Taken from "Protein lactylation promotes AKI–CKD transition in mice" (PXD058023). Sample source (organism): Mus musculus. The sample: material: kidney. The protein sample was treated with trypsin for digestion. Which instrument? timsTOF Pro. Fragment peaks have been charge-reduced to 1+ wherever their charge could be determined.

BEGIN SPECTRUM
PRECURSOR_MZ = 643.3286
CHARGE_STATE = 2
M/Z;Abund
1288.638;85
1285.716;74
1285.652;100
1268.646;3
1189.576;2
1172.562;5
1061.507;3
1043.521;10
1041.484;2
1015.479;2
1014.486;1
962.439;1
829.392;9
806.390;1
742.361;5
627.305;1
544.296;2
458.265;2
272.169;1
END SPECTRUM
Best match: IEK(+86.04)SFDAHPR, 0.40
Fragment ions:
272.17 → y2+
544.30 → b4+
742.36 → y6+
806.39 → b6+
829.39 → y7+
1014.49 → b8+
1043.52 → y8+
1172.56 → y9+
1285.65 → precursor+